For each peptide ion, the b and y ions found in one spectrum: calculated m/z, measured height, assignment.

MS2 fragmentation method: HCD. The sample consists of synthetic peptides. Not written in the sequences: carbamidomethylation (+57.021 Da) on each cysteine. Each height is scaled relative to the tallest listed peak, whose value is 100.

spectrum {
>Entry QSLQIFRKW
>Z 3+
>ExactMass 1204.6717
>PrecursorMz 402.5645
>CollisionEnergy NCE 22
Peak m/z, Intensity, annotation
375.2265, 100, y5++
439.2558, 87, y6++
495.7978, 63, y7++
539.3138, 57, y8++
318.6844, 35, y4++
636.3616, 26, y4
501.2982, 22, b8++
749.4457, 16, y5
329.1819, 12, b3
205.0972, 8, y1
489.2932, 7, y3
877.5043, 4, y6
245.1503, 3, y3++
333.1921, 3, y2
216.0979, 3, b2
457.2405, 1, b4
}

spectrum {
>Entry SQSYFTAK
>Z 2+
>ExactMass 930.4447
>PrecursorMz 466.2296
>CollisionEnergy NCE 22
Peak m/z, Intensity, annotation
716.3614, 100, y6
216.0979, 48, b2
629.3293, 12, y5
319.1976, 4, y3
303.1299, 4, b3
422.7136, 3, y7++
218.1499, 2, y2
147.1128, 2, y1
844.4199, 1, y7
613.2617, 1, b5
315.1683, 1, y5++
714.3093, 1, b6
785.3464, 1, b7
}

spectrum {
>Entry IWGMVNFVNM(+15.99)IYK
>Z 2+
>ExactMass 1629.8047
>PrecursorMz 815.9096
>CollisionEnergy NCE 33
Peak m/z, Intensity, annotation
357.1921, 100, b3
300.1707, 51, b2
1331.6487, 48, y11
1044.5183, 47, y8
684.3385, 36, y5
310.1761, 29, y2
1143.5867, 29, y9
783.4069, 28, y6
930.4753, 25, y7
147.1128, 13, y1
570.2956, 10, y4
423.2602, 10, y3
488.2326, 9, b4
1274.6272, 8, y10
587.3010, 4, b5
701.3439, 3, b6
848.4124, 3, b7
759.3676, 2, y12++
}

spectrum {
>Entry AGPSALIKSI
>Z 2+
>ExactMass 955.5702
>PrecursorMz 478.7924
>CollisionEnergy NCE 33
Peak m/z, Intensity, annotation
414.7631, 100, y8++
347.2289, 75, y3
219.1339, 41, y2
644.4341, 38, y6
731.4662, 35, y7
573.3970, 34, y5
460.3130, 32, y4
132.1019, 26, y1
313.1506, 18, b4
384.1878, 14, b5
497.2718, 13, b6
129.0659, 10, b2
226.1186, 10, b3
828.5189, 8, y8
443.2738, 7, y9++
825.4828, 6, b9
885.5404, 3, y9
}

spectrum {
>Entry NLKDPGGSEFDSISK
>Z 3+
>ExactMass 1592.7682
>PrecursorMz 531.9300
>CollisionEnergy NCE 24
Peak m/z, Intensity, annotation
696.3563, 100, y6
683.8279, 79, y13++
549.2878, 50, y5
825.3989, 36, y7
682.3519, 32, b7
228.1343, 29, b2
740.3699, 27, y14++
234.1448, 23, y2
769.3839, 22, b8
625.3304, 22, b6
434.2609, 19, y4
471.2562, 18, b4
147.1128, 17, y1
449.7169, 16, b9++
348.6818, 16, y6++
385.1956, 14, b8++
898.4265, 11, b9
562.2669, 10, y11++
619.7804, 10, y12++
912.4309, 10, y8
456.7191, 8, y8++
568.3090, 7, b5
341.6796, 7, b7++
347.2289, 7, y3
}

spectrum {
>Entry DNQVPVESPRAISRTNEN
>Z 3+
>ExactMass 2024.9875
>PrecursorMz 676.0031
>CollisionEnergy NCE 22
Peak m/z, Intensity, annotation
785.4026, 100, y14++
358.1357, 16, b3
457.2041, 15, b4
834.9368, 13, y15++
898.9661, 4, y16++
230.0771, 3, b2
622.8207, 2, y11++
687.3420, 1, y12++
736.8762, 1, y13++
579.3047, 1, y10++
133.0608, 1, y1
653.3253, 1, b6
554.2569, 1, b5
825.9315, 1, b15++
}

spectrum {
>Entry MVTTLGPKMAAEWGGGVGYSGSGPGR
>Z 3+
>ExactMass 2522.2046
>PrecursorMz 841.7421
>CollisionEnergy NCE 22
Peak m/z, Intensity, annotation
837.3849, 100, y9
794.3865, 34, b16++
617.3002, 31, y7
780.3635, 28, y8
1107.5178, 23, y13
843.9207, 17, b17++
1230.6221, 17, b12
530.2681, 15, y6
1050.4963, 14, y12
989.4654, 13, y21++
737.3651, 13, b14++
872.4315, 11, b18++
647.3022, 11, y14++
554.2625, 10, y13++
386.2146, 9, y4
936.4534, 7, y10
960.9547, 7, y20++
993.4749, 6, y11
525.7518, 6, y12++
1293.5970, 5, y14
708.8544, 5, b13++
329.1932, 5, y3
765.8758, 5, b15++
332.1638, 4, b3
175.1190, 4, y1
433.2115, 4, b4
}

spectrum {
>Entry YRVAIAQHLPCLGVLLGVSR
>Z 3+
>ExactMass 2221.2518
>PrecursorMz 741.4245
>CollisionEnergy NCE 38
Peak m/z, Intensity, annotation
802.4570, 100, b7
1170.6664, 87, y11
470.2616, 32, b8++
800.4988, 27, y8
939.5159, 21, b8
913.5829, 19, y9
674.3984, 18, b6
1073.6135, 14, y10
175.1190, 13, y1
644.4090, 12, y6
603.3613, 12, b5
1052.6000, 12, b9
531.3250, 10, y5
585.8368, 8, y11++
418.2408, 8, y4
526.8036, 8, b9++
1283.7504, 5, y12
490.2773, 4, b4
740.3981, 4, b13++
743.4774, 4, y7
401.7321, 3, b7++
337.7029, 3, b6++
419.2401, 3, b3
655.3453, 3, b11++
320.1717, 2, b2
262.1510, 2, y2
}

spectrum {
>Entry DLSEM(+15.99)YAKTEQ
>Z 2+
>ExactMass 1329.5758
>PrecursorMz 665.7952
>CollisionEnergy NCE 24
Peak m/z, Intensity, annotation
1184.5140, 100, b10
229.1183, 97, b2
608.2817, 94, y10++
147.0764, 82, y1
551.7397, 74, y9++
826.3287, 65, b7
886.3975, 64, y7
739.3621, 60, y6
505.2617, 60, y4
1102.4722, 60, y9
576.2988, 53, y5
316.1503, 40, b3
1055.4714, 38, b9
592.2283, 34, b5
1015.4401, 30, y8
528.2393, 29, b9++
954.4237, 28, b8
755.2916, 28, b6
377.1667, 24, y3
508.2237, 20, y8++
443.7024, 20, y7++
477.7155, 16, b8++
445.1929, 15, b4
276.1190, 14, y2
}

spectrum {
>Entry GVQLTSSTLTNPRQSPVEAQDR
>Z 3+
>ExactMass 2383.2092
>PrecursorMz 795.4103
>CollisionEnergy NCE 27
Peak m/z, Intensity, annotation
993.9956, 100, y18++
285.1557, 99, b3
943.4717, 68, y17++
899.9557, 45, y16++
1050.5376, 43, y19++
856.4398, 28, y15++
749.3738, 27, y13++
157.0972, 23, b2
641.8286, 23, y11++
398.2398, 17, b4
499.2875, 17, b5
805.9159, 16, y14++
175.1190, 14, y1
698.8500, 13, y12++
901.4374, 11, y8
1029.4960, 6, y9
1114.5669, 6, y20++
814.4053, 5, y7
489.2416, 5, y4
586.3195, 3, b6
}

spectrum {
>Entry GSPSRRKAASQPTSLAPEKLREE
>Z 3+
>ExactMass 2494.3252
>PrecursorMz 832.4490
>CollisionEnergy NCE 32
Peak m/z, Intensity, annotation
900.4785, 100, y7
798.4343, 74, b16++
911.4819, 53, b18++
563.8074, 42, b11++
674.3832, 41, y5
971.5156, 38, y8
1369.7322, 32, y12
1171.6317, 25, y10
762.9157, 25, b15++
1084.5997, 23, y9
685.3698, 21, y12++
385.2250, 16, b7++
975.5294, 15, b19++
450.7429, 14, y7++
499.7781, 14, b10++
1272.6794, 11, y11
1006.0502, 11, y18++
803.4258, 10, y6
612.3338, 9, b12++
586.3195, 9, y10++
486.2614, 8, y8++
456.2621, 8, b9++
546.2882, 7, y4
148.0604, 7, y1
1032.0714, 7, b20++
641.3478, 6, b6
433.2041, 6, y3
}

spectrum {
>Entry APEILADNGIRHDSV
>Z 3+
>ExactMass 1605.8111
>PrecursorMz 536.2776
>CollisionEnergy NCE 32
Peak m/z, Intensity, annotation
598.8046, 100, y11++
655.3466, 76, y12++
719.8679, 64, y13++
542.2625, 62, y10++
169.0972, 41, b2
298.1397, 40, b3
449.2305, 39, y8++
1083.5178, 34, y10
613.3052, 26, y5
1012.4807, 23, y9
506.7440, 22, y9++
897.4537, 21, y8
768.3943, 17, y14++
783.4108, 17, y7
205.1183, 16, y2
1196.6018, 15, y11
411.2238, 13, b4
457.2041, 9, y4
118.0863, 8, y1
710.3719, 8, b7
701.8573, 8, b13++
524.3079, 7, b5
726.3893, 6, y6
392.2090, 4, y7++
320.1452, 3, y3
1309.6859, 2, y12
575.8144, 2, b11++
363.6983, 1, y6++
}

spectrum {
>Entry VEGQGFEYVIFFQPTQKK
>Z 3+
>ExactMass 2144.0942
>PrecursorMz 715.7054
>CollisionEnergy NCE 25
Peak m/z, Intensity, annotation
958.9989, 100, y16++
229.1183, 61, b2
866.4589, 37, y14++
1023.5202, 29, y17++
601.3668, 15, y5
764.4139, 10, y12++
837.9481, 8, y13++
876.4938, 7, y7
1136.6462, 7, y9
286.1397, 6, b3
930.4882, 6, y15++
414.1983, 6, b4
699.8926, 5, y11++
729.4254, 4, y6
512.2847, 4, y8++
910.3941, 3, b8
1235.7147, 3, y10
1009.4625, 3, b9
147.1128, 3, y1
568.8268, 2, y9++
1122.5466, 2, b10
275.2078, 2, y2
403.2664, 1, y3
1398.7780, 1, y11
438.7505, 1, y7++
471.2198, 1, b5
618.3610, 1, y10++
301.1870, 1, y5++
747.3308, 1, b7
1527.8206, 1, y12
}

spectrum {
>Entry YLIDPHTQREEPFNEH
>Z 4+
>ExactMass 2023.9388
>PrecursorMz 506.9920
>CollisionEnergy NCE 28
Peak m/z, Intensity, annotation
507.5674, 100, y12+++
156.0768, 18, y1
643.7916, 18, y10++
277.1547, 17, b2
475.2165, 14, y11+++
583.6044, 13, y14+++
760.8475, 11, y12++
621.2991, 8, y15+++
712.3211, 7, y11++
545.9097, 6, y13+++
505.2657, 6, b4
546.2307, 5, y4
643.2834, 4, y5
818.3610, 4, y13++
593.2678, 2, y9++
390.2387, 2, b3
285.1194, 1, y2
322.1454, 1, y5++
399.1623, 1, y3
529.2385, 1, y8++
874.9030, 1, y14++
772.3260, 1, y6
1286.5760, 1, y10
}